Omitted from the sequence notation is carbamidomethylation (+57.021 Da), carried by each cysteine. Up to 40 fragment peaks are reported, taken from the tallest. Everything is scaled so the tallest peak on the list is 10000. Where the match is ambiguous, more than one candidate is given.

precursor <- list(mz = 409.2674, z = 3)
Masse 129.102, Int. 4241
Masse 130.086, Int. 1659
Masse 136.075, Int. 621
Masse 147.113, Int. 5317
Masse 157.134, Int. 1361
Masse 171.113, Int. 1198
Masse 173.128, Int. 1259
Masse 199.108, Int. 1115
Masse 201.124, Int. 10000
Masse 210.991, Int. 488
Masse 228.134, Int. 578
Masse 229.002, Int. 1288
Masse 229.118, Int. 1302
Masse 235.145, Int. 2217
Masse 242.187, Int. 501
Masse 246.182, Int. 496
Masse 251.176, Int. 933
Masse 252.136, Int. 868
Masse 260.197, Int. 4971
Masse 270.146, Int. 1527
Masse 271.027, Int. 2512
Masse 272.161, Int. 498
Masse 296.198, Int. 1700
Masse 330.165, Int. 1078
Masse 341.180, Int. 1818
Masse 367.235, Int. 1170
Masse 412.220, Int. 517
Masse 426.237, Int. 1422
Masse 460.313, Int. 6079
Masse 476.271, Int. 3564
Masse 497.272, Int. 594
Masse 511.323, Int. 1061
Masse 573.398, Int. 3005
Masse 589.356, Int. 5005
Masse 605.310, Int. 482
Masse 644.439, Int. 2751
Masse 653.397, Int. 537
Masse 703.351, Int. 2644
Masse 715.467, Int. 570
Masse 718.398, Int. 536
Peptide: IKPTAAALSLIK
Est. probability: 0.99
Mass error: -0.2 ppm; Explained intensity: 45%; Cleavages seen: 7 of 11
What each peak is:
Masse 129.102, Int. 4241 <y1-H2O>
Masse 130.086, Int. 1659 <y1-NH3>
Masse 136.075, Int. 621 <?>
Masse 147.113, Int. 5317 <y1>
Masse 157.134, Int. 1361 <?>
Masse 171.113, Int. 1198 <?>
Masse 173.128, Int. 1259 <?>
Masse 199.108, Int. 1115 <?>
Masse 201.124, Int. 10000 <?>
Masse 210.991, Int. 488 <?>
Masse 228.134, Int. 578 <?>
Masse 229.002, Int. 1288 <?>
Masse 229.118, Int. 1302 <?>
Masse 235.145, Int. 2217 <?>
Masse 242.187, Int. 501 <b2>
Masse 246.182, Int. 496 <?>
Masse 251.176, Int. 933 <?>
Masse 252.136, Int. 868 <int(PTA-H2O)>
Masse 260.197, Int. 4971 <y2>
Masse 270.146, Int. 1527 <int(PTA)>
Masse 271.027, Int. 2512 <?>
Masse 272.161, Int. 498 <int(ALS)>
Masse 296.198, Int. 1700 <?>
Masse 330.165, Int. 1078 <?>
Masse 341.180, Int. 1818 <int(PTAA)>
Masse 367.235, Int. 1170 <?>
Masse 412.220, Int. 517 <int(PTAAA)>
Masse 426.237, Int. 1422 <?>
Masse 460.313, Int. 6079 <y4>
Masse 476.271, Int. 3564 <?>
Masse 497.272, Int. 594 <?>
Masse 511.323, Int. 1061 <b5>
Masse 573.398, Int. 3005 <y5>
Masse 589.356, Int. 5005 <?>
Masse 605.310, Int. 482 <?>
Masse 644.439, Int. 2751 <y6>
Masse 653.397, Int. 537 <b7>
Masse 703.351, Int. 2644 <?>
Masse 715.467, Int. 570 <y7>
Masse 718.398, Int. 536 <?>

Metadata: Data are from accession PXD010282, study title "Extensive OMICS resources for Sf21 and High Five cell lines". The study's record names Spodoptera frugiperda and Trichoplusia ni. Sample conditions: strain: High Five; material: cells; extract: tryptic peptides, high pH reversed-phase prefractionated; method: MaxQuant Andromeda peak list, HCD FTMS. Protease: trypsin. Peaks come from MaxQuant's processed lists, in which most multiply charged fragments are given as 1+.